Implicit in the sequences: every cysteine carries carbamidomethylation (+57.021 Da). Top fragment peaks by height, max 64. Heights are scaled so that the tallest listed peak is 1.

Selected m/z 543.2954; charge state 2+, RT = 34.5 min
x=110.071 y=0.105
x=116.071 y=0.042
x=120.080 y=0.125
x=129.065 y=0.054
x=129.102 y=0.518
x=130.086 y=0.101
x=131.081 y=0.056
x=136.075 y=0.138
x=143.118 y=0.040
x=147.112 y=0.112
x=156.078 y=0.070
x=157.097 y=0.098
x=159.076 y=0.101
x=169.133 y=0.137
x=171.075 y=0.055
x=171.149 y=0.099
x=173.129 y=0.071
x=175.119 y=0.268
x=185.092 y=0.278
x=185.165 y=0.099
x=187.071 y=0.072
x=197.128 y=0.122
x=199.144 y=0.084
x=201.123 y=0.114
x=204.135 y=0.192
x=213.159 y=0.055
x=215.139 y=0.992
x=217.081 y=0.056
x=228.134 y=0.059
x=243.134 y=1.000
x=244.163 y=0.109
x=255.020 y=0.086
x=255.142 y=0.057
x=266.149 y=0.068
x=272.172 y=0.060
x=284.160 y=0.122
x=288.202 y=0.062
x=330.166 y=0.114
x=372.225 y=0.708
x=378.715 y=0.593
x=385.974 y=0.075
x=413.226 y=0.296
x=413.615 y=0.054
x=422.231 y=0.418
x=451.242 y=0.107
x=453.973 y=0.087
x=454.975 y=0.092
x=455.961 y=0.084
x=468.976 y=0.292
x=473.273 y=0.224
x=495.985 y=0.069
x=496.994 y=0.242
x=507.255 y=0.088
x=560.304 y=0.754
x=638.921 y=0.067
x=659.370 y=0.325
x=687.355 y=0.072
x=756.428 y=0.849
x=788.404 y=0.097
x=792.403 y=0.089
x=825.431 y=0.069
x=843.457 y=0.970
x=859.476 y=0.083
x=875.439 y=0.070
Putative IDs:
1. LESPVSTPAGK (99%)
Mods: none; Elemental formula: C47H80N12O17; Backbone bonds with an ion: 8 of 10; From protein: Deaminated glutathione amidase (NIT1, Q86X76); Location: 187-197
Explained peaks: 243.134 b2+, 215.139 a2+, 843.457 y9+, 756.428 y8+, 560.304 y6+, 372.225 y4+, 378.715 y8++, 129.102 y1-H2O+, 422.231 y9++, 659.370 y7+, 413.226 y9-H2O++, 185.092 int(SP), 473.273 y5+, 204.135 y2+, 169.133 int(PV-CO), 197.128 int(PV), 284.160 int(SPV), 330.166 b3+, 147.112 y1+, 130.086 y1-NH3+, 157.097 int(SP-CO), 266.149 int(SPV-H2O), 228.134 y5-H2O++, 217.081 int(ES), 129.065 int(AG)

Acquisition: Species sampled: Homo sapiens. How were the ions fragmented? By HCD.